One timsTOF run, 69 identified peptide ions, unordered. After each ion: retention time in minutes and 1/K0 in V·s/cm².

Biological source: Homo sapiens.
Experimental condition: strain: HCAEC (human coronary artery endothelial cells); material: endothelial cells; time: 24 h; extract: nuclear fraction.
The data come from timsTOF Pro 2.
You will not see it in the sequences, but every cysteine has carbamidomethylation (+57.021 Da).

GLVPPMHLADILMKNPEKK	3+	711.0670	38.8	0.973
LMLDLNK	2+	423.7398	23.9	0.763
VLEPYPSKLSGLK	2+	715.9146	23.9	1.020
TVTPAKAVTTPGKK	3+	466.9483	8.0	0.788
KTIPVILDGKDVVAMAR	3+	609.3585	31.7	0.930
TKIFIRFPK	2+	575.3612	20.0	0.921
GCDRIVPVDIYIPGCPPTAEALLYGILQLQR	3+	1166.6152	53.5	1.129
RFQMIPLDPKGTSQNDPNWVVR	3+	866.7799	35.8	1.013
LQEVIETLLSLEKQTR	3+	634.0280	46.9	0.917
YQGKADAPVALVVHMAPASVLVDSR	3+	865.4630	42.2	1.017
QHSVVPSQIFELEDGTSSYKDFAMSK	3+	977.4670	40.6	1.053
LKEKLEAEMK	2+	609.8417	9.3	0.957
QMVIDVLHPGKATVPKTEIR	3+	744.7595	27.7	1.047
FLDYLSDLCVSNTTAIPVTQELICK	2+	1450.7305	51.5	1.392
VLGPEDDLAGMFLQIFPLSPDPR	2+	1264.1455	54.5	1.302
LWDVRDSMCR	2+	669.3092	22.0	0.957
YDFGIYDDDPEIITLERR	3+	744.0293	43.2	0.966
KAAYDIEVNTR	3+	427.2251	13.8	0.745
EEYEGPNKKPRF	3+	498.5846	9.3	0.775
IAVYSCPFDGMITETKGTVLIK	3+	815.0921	43.3	1.059
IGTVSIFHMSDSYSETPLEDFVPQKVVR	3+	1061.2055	46.5	1.139
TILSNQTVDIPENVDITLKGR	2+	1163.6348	39.4	1.299
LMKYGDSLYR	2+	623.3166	16.5	0.954
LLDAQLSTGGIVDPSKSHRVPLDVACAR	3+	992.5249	33.8	1.185
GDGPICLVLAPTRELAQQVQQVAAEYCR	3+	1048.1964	52.0	1.065
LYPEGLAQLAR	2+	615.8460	32.2	0.924
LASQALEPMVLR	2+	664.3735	32.5	0.965
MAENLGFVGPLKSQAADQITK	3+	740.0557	33.5	0.898
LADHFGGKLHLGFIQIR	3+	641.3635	34.3	0.915
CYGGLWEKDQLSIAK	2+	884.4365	29.0	1.124
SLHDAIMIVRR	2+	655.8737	18.9	0.988
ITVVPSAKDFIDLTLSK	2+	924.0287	45.7	1.150
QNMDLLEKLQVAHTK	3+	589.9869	27.8	0.849
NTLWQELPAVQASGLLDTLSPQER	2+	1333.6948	51.9	1.342
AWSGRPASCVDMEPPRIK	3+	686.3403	22.1	0.939
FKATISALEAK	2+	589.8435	19.2	0.930
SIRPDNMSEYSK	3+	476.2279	11.5	0.798
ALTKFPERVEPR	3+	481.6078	13.8	0.809
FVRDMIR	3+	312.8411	12.6	0.692
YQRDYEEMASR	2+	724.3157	9.9	0.982
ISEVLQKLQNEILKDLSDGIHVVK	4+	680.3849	51.1	0.910
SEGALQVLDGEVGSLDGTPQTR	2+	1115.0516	41.9	1.194
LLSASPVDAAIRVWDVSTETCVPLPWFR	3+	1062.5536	53.2	1.098
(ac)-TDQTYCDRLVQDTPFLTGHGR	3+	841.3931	36.3	1.013
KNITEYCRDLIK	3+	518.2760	16.8	0.800
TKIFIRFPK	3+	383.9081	20.0	0.736
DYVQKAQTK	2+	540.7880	7.3	0.871
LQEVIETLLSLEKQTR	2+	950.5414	46.9	1.211
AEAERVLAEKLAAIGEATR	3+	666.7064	33.6	0.863
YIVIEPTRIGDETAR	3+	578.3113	26.9	0.815
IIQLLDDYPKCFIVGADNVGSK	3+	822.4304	45.2	1.051
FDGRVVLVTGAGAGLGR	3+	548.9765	30.8	0.882
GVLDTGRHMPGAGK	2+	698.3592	12.2	1.000
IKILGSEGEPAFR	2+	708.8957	25.1	1.018
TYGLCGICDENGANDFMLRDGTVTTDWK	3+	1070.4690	42.5	1.052
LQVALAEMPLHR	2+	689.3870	31.0	1.023
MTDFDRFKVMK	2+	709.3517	21.1	0.981
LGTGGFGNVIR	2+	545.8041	25.0	0.864
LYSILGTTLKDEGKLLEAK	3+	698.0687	39.8	0.961
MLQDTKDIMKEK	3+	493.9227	12.7	0.784
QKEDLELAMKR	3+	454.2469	11.9	0.785
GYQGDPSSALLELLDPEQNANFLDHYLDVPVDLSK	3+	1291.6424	53.9	1.169
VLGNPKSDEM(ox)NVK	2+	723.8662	8.5	1.015
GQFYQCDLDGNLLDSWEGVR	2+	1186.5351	46.7	1.257
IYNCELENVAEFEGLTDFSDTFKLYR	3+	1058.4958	51.2	1.224
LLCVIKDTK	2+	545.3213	15.2	0.894
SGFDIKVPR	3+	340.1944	20.8	0.730
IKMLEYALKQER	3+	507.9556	20.7	0.810
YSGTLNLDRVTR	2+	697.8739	18.2	1.006